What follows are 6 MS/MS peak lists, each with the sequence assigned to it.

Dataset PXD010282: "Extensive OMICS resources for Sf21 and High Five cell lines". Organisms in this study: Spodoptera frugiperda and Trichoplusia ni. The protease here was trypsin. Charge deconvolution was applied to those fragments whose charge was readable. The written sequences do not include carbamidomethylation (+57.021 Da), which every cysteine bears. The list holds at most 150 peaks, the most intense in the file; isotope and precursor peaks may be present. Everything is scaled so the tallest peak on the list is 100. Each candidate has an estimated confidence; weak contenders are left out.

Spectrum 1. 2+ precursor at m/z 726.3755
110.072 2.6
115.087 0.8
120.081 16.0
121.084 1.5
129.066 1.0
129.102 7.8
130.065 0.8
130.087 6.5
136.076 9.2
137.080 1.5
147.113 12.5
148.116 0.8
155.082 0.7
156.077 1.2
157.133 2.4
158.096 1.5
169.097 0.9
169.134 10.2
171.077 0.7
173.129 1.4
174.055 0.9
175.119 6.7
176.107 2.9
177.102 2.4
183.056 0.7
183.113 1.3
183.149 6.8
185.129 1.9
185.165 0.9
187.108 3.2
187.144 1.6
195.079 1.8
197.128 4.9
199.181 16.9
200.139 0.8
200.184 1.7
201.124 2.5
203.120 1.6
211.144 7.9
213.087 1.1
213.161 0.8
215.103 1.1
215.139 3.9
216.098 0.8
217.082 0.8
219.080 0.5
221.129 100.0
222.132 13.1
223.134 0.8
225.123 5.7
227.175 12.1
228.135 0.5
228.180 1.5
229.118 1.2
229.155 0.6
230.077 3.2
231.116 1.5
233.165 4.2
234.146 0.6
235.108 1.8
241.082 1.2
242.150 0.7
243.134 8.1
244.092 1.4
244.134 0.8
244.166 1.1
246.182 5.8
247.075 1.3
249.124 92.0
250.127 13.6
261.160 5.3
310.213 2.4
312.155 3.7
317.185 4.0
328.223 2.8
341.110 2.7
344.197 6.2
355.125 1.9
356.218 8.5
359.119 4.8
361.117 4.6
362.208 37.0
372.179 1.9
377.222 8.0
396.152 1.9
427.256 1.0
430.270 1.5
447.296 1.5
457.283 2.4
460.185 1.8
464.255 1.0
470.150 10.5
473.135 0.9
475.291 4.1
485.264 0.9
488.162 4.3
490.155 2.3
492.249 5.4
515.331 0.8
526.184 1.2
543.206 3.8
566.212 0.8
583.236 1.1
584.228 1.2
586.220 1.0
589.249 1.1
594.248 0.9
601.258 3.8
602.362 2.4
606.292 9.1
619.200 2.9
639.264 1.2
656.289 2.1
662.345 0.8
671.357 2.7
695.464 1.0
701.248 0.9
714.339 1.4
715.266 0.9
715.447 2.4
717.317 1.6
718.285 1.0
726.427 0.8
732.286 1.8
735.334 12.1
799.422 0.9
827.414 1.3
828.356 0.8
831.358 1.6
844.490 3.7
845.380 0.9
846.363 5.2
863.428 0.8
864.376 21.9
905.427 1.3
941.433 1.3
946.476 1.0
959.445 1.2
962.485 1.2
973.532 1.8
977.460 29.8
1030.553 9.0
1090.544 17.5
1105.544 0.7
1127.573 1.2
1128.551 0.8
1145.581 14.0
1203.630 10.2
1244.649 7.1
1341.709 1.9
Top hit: TFLLLEENDMVK
ID confidence: very strong
PTMs: none
Calculated mass: 1450.7378 Da
Precursor error: -0.9 ppm
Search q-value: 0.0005
Order not fixed by the main ion series: T1-F2
Peak labels: 221.129 = a2; 249.124 = b2; 362.208 = b3; 977.460 = y8; 864.376 = y7; 1090.544 = y9; 199.181 = int LL-CO; 120.081 = F immonium; 250.127 = b2 13C; 222.132 = a2 13C; 147.113 = y1; 227.175 = int LL; 735.334 = y6; 1203.630 = y10; 606.292 = y5; 356.218 = int LLE; 243.134 = int LE; 377.222 = y3; 129.102 = y1-H2O; 130.087 = y1-NH3; 344.197 = b3-H2O; 246.182 = y2; 225.123 = int LE-H2O; 492.249 = y4; 261.160 = int FL; 846.363 = y7-H2O; 359.119 = int END; 361.117 = int NDM; 488.162 = int EEND; 233.165 = int FL-CO; 475.291 = b4; 215.139 = int LE-CO; 230.077 = int ND; 341.110 = int END-H2O; 457.283 = b4-H2O; 372.179 = int LEE; 460.185 = int NDMV; 200.184 = int LL-CO 13C; 203.120 = int MV-CO; 717.317 = y6-H2O; 228.180 = int LL 13C; 447.296 = a4; 121.084 = F immonium 13C; 231.116 = int MV; 244.092 = int EN; 247.075 = int DM; 959.445 = y8-H2O; 485.264 = int LLEE; 148.116 = y1 13C; 223.134 = a2 13C2; 216.098 = int EN-CO; 229.155 = y2-NH3; 219.080 = int DM-CO

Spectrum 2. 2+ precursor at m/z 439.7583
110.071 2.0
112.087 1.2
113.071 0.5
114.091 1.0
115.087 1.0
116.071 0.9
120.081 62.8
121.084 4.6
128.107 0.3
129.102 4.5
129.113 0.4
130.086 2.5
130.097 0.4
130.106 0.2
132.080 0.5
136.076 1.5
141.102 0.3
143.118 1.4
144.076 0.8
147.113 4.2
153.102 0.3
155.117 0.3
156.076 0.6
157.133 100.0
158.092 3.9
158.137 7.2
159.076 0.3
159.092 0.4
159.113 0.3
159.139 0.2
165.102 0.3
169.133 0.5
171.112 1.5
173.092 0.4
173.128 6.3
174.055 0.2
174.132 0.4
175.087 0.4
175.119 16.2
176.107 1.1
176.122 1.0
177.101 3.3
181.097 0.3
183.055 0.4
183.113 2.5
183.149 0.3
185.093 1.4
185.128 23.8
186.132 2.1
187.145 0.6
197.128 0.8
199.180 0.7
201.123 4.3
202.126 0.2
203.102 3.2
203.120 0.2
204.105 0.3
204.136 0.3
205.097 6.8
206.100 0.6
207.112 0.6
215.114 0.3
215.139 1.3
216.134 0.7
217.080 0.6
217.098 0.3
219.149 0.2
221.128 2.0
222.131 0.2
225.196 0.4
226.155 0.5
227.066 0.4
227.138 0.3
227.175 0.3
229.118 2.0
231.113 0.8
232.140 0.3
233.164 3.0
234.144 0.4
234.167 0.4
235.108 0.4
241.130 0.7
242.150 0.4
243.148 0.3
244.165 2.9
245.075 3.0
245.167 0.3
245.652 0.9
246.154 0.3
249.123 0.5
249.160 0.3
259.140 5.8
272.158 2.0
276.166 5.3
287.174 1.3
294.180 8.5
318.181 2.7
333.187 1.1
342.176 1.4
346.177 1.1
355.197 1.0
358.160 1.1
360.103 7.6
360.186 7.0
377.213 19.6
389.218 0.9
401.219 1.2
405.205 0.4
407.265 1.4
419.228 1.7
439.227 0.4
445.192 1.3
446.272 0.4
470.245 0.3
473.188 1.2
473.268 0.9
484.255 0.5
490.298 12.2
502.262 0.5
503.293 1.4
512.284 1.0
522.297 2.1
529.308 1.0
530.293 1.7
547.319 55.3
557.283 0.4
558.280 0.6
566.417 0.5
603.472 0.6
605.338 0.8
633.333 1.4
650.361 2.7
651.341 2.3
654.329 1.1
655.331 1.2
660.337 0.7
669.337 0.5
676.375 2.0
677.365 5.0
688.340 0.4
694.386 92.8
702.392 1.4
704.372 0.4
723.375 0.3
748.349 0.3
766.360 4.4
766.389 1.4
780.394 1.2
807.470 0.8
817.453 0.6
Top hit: AIFGITTR
ID confidence: very strong
PTMs: none
Calculated mass: 877.5022 Da
Precursor error: -0.1 ppm
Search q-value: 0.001
Order not fixed by the main ion series: none
Peak labels: 157.133 = a2; 694.386 = y6; 120.081 = F immonium; 547.319 = y5; 185.128 = b2; 377.213 = y3; 175.119 = y1; 490.298 = y4; 158.137 = a2 13C; 360.186 = y3-NH3; 205.097 = int FG; 259.140 = y2-NH3; 276.166 = y2; 677.365 = y6-NH3; 121.084 = F immonium 13C; 158.092 = y1-NH3; 177.101 = int FG-CO; 203.102 = int TT; 318.181 = int IFG; 186.132 = b2 13C; 676.375 = y6-H2O; 272.158 = int GIT; 419.228 = int FGIT; 530.293 = y5-NH3; 171.112 = int GI; 143.118 = int GI-CO; 185.093 = int TT-H2O; 215.139 = int IT; 112.087 = R-NH3 immonium; 529.308 = y5-H2O; 176.122 = y1 13C; 473.268 = y4-NH3; 245.652 = y4 2+; 389.218 = b4; 197.128 = int IT-H2O; 807.470 = y7; 206.100 = int FG 13C; 187.145 = int IT-CO; 129.113 = R immonium; 246.154 = y4 2+ 13C; 204.105 = int TT 13C

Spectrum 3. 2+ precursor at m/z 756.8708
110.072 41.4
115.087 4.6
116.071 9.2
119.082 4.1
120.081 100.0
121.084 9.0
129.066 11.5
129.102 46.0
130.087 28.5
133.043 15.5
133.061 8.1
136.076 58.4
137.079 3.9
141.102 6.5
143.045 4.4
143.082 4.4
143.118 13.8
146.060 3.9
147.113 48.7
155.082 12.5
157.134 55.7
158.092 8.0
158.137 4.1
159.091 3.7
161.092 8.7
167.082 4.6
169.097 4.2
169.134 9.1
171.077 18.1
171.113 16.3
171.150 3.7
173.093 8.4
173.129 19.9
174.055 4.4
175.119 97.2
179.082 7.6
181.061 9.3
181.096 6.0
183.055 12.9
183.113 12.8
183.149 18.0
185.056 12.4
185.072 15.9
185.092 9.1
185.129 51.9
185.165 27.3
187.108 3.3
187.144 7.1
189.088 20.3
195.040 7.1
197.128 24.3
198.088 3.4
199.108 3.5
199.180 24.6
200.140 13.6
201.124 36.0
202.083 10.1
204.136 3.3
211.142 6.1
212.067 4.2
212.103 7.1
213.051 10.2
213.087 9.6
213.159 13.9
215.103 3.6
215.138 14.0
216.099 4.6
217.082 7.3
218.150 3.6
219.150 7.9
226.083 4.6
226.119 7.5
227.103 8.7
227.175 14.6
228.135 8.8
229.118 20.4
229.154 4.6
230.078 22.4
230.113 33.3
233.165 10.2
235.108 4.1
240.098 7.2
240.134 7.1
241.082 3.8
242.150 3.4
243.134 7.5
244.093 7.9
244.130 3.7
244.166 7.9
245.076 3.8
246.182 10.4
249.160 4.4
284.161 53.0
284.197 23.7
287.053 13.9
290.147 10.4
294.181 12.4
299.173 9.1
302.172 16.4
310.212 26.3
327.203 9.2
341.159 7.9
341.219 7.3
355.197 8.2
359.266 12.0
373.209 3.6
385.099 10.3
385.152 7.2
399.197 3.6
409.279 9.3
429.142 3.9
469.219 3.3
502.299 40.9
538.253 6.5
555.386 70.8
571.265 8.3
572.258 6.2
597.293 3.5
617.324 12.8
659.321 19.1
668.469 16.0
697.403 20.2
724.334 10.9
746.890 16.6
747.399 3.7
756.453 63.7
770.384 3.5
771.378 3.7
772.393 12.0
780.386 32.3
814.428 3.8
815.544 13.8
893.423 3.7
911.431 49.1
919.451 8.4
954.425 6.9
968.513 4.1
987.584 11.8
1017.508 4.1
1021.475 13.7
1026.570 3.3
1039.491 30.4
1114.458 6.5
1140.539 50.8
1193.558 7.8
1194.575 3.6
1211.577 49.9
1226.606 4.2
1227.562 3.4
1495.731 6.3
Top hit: TSLATQMYDLVDR
ID confidence: very strong
PTMs: none
Calculated mass: 1511.7290 Da
Precursor error: -1.3 ppm
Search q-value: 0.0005
Order not fixed by the main ion series: T1-S2, L10-V11
Peak labels: 175.119 = y1; 136.076 = Y immonium; 284.161 = b3-H2O; 1140.539 = y9; 1211.577 = y10; 911.431 = y7; 502.299 = y4; 780.386 = y6; 1039.491 = y8; 189.088 = b2; 171.077 = b2-H2O; 302.172 = b3; 1021.475 = y8-H2O; 617.324 = y5; 290.147 = y2; 161.092 = a2; 355.197 = b4-H2O; 158.092 = y1-NH3; 1193.558 = y10-H2O; 137.079 = Y immonium 13C; 893.423 = y7-H2O; 373.209 = b4

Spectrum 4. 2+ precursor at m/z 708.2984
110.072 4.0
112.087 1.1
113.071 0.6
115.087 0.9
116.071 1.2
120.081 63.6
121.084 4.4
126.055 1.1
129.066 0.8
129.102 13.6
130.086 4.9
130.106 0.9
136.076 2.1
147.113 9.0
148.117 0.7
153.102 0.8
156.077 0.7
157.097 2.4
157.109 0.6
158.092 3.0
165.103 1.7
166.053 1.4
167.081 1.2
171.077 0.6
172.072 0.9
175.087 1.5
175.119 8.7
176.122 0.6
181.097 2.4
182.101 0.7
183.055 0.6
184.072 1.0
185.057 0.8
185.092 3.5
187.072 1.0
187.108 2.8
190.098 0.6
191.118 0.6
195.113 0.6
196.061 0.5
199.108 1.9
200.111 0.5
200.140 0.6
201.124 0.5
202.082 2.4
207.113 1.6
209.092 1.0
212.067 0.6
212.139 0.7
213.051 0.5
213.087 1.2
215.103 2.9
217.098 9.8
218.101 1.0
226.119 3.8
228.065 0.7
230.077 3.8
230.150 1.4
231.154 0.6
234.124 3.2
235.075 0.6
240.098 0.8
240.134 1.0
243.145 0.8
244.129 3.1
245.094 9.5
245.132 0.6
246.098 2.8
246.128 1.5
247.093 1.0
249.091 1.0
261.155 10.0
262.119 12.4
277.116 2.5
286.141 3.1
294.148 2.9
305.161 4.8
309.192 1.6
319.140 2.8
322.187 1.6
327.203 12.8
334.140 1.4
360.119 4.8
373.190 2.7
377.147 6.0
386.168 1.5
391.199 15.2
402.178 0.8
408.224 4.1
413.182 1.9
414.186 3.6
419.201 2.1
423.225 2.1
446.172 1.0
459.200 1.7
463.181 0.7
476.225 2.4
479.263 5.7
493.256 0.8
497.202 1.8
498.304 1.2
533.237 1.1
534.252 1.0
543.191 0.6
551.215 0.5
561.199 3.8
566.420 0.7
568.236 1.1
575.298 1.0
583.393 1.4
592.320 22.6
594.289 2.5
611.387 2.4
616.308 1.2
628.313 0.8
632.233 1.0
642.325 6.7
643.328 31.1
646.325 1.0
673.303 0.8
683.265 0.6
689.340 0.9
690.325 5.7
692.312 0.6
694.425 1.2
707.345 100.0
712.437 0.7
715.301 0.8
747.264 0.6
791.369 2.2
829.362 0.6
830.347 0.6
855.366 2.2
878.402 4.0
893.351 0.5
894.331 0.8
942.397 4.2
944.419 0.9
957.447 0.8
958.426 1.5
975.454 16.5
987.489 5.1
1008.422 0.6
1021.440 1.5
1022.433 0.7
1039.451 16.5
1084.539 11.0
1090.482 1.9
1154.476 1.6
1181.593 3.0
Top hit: FNDPSM[Oxidation]NDAFNK
ID confidence: very strong
PTMs: oxidation on M6
Calculated mass: 1414.5823 Da
Precursor error: -0.1 ppm
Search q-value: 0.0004
Order not fixed by the main ion series: F1-N2, M6-N7
Peak labels: 120.081 = F immonium; 1039.451 = y9; 975.454 = y9-CH4SO; 391.199 = y3-NH3; 129.102 = y1-H2O; 262.119 = b2; 261.155 = y2; 245.094 = b2-NH3; 147.113 = y1; 377.147 = b3; 690.325 = y6-H2O; 479.263 = y4; 130.086 = y1-NH3; 360.119 = b3-NH3; 121.084 = F immonium 13C; 942.397 = y8; 408.224 = y3; 878.402 = y8-CH4SO; 230.077 = int ND; 561.199 = int PSM[Oxidation]ND; 185.092 = int PS; 234.124 = a2; 244.129 = y2-NH3; 246.098 = b2-NH3 13C; 594.289 = y5; 157.097 = int PS-CO; 202.082 = int ND-CO; 855.366 = y7; 791.369 = y7-CH4SO; 1090.482 = y10-CH4SO; 1154.476 = y10; 1021.440 = y9-H2O; 334.140 = int DAF; 213.087 = int DP; 167.081 = int PS-H2O; 632.233 = int PSM[Oxidation]NDA; 446.172 = int PSM[Oxidation]N; 187.072 = int DA; 130.106 = y1-H2O 13C; 243.145 = y2-H2O; 148.117 = y1 13C; 245.132 = y2-NH3 13C; 235.075 = int SM[Oxidation]

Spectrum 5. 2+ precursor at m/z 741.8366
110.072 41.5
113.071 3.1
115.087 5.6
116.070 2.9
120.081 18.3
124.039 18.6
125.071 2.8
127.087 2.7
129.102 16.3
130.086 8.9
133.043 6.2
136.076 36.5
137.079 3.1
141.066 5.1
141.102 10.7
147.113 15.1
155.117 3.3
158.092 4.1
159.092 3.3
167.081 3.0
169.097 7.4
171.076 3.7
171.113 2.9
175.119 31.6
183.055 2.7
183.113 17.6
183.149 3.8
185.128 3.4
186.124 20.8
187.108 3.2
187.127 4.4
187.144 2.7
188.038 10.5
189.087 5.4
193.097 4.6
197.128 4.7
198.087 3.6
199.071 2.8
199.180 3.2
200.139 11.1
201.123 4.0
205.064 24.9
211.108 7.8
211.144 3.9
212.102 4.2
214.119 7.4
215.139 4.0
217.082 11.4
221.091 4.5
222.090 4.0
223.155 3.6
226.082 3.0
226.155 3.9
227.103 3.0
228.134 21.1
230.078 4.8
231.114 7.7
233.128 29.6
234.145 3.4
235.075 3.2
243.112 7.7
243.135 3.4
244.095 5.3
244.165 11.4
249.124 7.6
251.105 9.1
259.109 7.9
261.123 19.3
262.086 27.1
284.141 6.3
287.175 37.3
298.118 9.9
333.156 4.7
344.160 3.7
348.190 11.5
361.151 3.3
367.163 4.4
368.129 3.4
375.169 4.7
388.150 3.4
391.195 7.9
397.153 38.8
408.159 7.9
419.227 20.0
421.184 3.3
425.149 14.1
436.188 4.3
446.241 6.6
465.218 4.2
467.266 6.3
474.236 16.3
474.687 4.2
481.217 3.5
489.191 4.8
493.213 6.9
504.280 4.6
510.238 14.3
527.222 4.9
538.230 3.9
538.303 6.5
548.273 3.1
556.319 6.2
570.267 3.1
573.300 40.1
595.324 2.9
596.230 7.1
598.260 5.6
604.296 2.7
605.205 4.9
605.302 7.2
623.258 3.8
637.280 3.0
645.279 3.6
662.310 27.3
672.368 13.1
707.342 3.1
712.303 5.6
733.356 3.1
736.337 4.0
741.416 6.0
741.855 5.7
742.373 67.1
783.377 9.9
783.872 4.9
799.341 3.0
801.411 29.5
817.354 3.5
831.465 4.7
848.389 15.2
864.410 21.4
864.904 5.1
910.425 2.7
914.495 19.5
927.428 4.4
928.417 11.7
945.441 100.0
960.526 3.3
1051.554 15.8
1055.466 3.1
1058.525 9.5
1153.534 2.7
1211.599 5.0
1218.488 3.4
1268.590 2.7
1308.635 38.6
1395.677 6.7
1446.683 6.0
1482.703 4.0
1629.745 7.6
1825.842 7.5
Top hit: GM[Oxidation]GYIPWGGEANSK
ID confidence: very strong
PTMs: oxidation on M2
Calculated mass: 1481.6609 Da
Precursor error: -1.5 ppm
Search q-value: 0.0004
Order not fixed by the main ion series: G1-M2, G8-E10
Peak labels: 945.441 = y9; 397.153 = a4; 136.076 = Y immonium; 662.310 = y7; 262.086 = b3; 205.064 = b2; 419.227 = y4; 129.102 = y1-H2O; 474.236 = b5-CH4SO; 848.389 = y8; 147.113 = y1; 510.238 = a5; 425.149 = b4; 928.417 = y9-NH3; 348.190 = y3; 1058.525 = y10; 130.086 = y1-NH3; 598.260 = int PWGGEA; 141.066 = b2-CH4SO; 527.222 = int PWGGE; 927.428 = y9-H2O; 538.230 = b5; 198.087 = b3-CH4SO; 645.279 = y7-NH3; 234.145 = y2; 368.129 = int M[Oxidation]GY; 361.151 = b4-CH4SO; 159.092 = W immonium; 137.079 = Y immonium 13C

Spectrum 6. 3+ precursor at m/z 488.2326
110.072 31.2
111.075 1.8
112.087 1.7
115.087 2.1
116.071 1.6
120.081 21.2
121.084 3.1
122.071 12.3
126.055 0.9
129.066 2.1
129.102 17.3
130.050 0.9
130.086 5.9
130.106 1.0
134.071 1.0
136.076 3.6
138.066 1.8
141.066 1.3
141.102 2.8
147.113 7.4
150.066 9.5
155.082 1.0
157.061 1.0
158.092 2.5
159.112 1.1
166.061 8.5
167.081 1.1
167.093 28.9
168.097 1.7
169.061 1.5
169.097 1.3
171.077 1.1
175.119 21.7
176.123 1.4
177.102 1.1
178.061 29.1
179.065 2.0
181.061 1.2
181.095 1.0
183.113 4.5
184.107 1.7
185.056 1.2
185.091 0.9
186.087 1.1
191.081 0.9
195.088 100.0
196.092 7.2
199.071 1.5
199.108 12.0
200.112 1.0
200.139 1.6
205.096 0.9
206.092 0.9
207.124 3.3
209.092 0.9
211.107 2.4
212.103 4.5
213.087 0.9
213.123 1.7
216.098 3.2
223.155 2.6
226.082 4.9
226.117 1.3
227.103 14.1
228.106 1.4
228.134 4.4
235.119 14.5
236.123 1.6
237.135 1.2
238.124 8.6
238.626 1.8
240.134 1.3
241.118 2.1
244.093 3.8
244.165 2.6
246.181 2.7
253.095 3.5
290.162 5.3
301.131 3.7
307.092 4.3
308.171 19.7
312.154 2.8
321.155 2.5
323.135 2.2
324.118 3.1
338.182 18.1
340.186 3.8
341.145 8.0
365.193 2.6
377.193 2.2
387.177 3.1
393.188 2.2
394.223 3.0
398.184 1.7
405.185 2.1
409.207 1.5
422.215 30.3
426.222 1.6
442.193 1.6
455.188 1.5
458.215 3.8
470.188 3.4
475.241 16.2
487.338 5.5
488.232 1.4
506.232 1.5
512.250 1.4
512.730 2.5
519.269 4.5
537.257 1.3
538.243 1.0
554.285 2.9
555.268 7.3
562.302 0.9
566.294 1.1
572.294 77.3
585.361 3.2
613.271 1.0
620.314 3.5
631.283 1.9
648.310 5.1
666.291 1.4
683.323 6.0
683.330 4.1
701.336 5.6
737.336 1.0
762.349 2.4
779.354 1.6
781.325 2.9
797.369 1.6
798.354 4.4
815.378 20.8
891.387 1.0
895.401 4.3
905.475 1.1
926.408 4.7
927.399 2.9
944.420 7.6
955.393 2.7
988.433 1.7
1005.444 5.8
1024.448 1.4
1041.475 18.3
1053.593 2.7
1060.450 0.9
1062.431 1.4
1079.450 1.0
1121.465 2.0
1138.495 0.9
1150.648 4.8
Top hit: GHINPENEPHYR
ID confidence: very strong
PTMs: none
Calculated mass: 1461.6749 Da
Precursor error: +0.7 ppm
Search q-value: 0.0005
Order not fixed by the main ion series: G1-H2
Peak labels: 195.088 = b2; 572.294 = y4; 110.072 = H immonium; 422.215 = b4; 167.093 = a2; 175.119 = y1; 815.378 = y6; 308.171 = b3; 1041.475 = y8; 338.182 = y2; 475.241 = y3; 235.119 = int PH; 227.103 = int PE; 199.108 = int PE-CO; 238.124 = y3 2+; 341.145 = int NPE; 944.420 = y7; 555.268 = y4-NH3; 196.092 = b2 13C; 683.323 = y5-H2O; 701.336 = y5; 290.162 = b3-H2O; 648.310 = b6; 226.082 = int EN-H2O; 926.408 = y7-H2O; 519.269 = b5; 212.103 = int NP; 228.134 = int IN; 798.354 = y6-NH3; 244.093 = int EN; 458.215 = y3-NH3; 301.131 = int HY; 136.076 = Y immonium; 620.314 = a6; 470.188 = int PENE; 207.124 = int PH-CO; 216.098 = int EN-CO; 394.223 = a4; 927.399 = y7-NH3; 554.285 = y4-H2O; 365.193 = int HIN; 321.155 = y2-NH3; 512.730 = y8-NH3 2+; 158.092 = y1-NH3; 762.349 = b7; 323.135 = int NPE-H2O; 405.185 = b4-NH3; 631.283 = b6-NH3; 111.075 = H immonium 13C; 238.626 = y3 2+ 13C; 112.087 = R-NH3 immonium; 398.184 = int PHY; 168.097 = a2 13C; 184.107 = int NP-CO; 797.369 = y6-H2O; 200.139 = int IN-CO; 236.123 = int PH 13C; 455.188 = int NPEN; 228.106 = int PE 13C; 488.232 = parent 3+; 1024.448 = y8-NH3; 176.123 = y1 13C; 200.112 = int PE-CO 13C; 891.387 = b8; 1138.495 = y9-NH3; 209.092 = int PE-H2O